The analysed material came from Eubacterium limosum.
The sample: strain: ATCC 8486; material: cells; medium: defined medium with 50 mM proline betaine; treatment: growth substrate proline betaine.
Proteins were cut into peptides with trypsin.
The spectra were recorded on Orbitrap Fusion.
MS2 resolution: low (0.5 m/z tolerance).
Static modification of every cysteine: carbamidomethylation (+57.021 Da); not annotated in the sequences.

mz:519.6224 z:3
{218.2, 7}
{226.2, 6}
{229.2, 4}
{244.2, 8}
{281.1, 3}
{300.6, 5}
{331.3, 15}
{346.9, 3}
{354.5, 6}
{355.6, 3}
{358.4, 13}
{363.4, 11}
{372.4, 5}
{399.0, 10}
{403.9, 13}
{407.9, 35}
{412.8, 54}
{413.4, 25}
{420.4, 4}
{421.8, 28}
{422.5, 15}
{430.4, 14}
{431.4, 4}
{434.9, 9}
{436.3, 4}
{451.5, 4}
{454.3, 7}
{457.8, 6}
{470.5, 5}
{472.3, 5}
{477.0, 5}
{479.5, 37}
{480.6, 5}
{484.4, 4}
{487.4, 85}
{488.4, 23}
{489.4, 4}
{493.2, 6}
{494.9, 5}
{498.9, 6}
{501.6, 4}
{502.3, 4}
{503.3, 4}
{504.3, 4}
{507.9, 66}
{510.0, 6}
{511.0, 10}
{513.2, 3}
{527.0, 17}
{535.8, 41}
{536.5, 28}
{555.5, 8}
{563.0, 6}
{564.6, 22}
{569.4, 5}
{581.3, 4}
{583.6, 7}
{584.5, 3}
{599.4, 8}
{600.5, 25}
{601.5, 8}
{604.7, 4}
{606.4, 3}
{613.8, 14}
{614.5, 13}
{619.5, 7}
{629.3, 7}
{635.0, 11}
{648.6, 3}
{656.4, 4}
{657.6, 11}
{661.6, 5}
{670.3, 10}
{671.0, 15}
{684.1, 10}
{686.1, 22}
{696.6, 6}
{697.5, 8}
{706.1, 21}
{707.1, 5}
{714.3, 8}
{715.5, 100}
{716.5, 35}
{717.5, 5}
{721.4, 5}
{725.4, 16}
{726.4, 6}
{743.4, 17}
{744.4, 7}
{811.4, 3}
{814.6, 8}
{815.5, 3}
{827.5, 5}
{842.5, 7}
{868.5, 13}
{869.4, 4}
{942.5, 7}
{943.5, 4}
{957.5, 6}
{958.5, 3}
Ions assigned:
| m/z | ion |
|---|---|
| 218.2 | y2 |
| 226.2 | b2-H2O |
| 244.2 | b2 |
| 331.3 | y3 |
| 358.4 | y7^2 |
| 363.4 | b7-H2O^2 |
| 407.9 | y8^2 |
| 412.8 | b8-H2O^2 |
| 421.8 | b8^2 |
| 430.4 | y4 |
| 431.4 | y4 13C |
| 436.3 | b4-H2O |
| 454.3 | b4 |
| 479.5 | b9^2 |
| 487.4 | y5 |
| 488.4 | y5 13C |
| 527.0 | b10-H2O^2 |
| 535.8 | b10^2 |
| 564.6 | b11^2 |
| 569.4 | b5 |
| 600.5 | y6 |
| 601.5 | y6 13C |
| 613.8 | b12^2 |
| 656.4 | b6 |
| 657.6 | y13^2 |
| 670.3 | b13^2 |
| 706.1 | b14^2 |
| 715.5 | y7 |
| 716.5 | y7 13C |
| 725.4 | b7-H2O |
| 743.4 | b7 |
| 744.4 | b7 13C |
| 814.6 | y8 |
| 815.5 | y8 13C |
| 842.5 | b8 |
| 957.5 | b9 |
| 958.5 | b9 13C |
Best match: DKPLDSSVDLGVIAK, probability 99%
PTMs: none
Calculated mass: 1555.8457 Da
Bond coverage: 12 of 14
Protein match: ATP-dependent zinc metalloprotease FtsH (ftsH, A0AAC9QTL7)
Species: Eubacterium limosum
Observed mass: 1555.845 Da